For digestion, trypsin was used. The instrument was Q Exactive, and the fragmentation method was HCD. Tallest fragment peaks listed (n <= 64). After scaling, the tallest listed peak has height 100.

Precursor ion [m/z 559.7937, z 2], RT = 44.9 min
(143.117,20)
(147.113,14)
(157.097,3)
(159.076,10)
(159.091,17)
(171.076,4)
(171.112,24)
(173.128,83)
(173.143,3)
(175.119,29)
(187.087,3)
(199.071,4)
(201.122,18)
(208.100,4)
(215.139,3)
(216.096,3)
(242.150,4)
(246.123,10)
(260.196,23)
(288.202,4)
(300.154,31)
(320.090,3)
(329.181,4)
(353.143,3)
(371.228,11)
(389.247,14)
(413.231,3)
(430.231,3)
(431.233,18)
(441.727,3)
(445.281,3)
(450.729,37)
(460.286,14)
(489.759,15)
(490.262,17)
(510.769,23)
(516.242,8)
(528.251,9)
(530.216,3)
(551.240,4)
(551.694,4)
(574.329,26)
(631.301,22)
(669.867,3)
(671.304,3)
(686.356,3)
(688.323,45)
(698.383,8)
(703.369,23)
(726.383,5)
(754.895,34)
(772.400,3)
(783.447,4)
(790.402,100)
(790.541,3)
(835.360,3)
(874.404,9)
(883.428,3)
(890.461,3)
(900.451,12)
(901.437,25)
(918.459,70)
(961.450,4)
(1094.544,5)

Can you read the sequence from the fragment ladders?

Precursor m/z 559.7937 at 2+ works out to 1117.573 Da neutral mass.

In the y series, reading runs from the C-terminus and begins at water plus a proton (19.018):
y1 175.119: +156.101 = R
y2 288.202: +113.083 = L/I
y3 389.247: +101.045 = T
y4 460.286: +71.039 = A
y5 574.329: +114.043 = N
y6 703.369: +129.040 = E
y7 790.402: +87.033 = S
y8 918.459: +128.057 = Q
What remains between the final y ion and the whole peptide (MH+)? 200.12 = possibly L/I + S, or T + V (order not shown)

The b ladder begins at 1.007 (a proton) and is read from the N-terminus:
b2 201.122: +200.115 = possibly L/I + S, or T + V (order not shown)
b3 329.181: +128.059 = Q

These steps get as far as <gap 200.115>QSENATLR, leaving the gaps open. Any L could be I.

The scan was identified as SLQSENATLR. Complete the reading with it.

200.115 = SL (calculated 200.116)
Its calculated mass is 1117.573 Da, and the precursor gives 1117.573.

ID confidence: 99%
Peak labels: a2 = 173.128, y1 = 175.119, b2 = 201.122, internal-TL = 215.139, internal-QS = 216.096, internal-LQ = 242.150, y2 = 288.202, b3 = 329.181, y3 = 389.247, y8-H2O^2+ = 450.729, y4 = 460.286, y5 = 574.329, y6 = 703.369, y7-H2O = 772.400, y7 = 790.402, y8-H2O = 900.451, y8-NH3 = 901.437, y8 = 918.459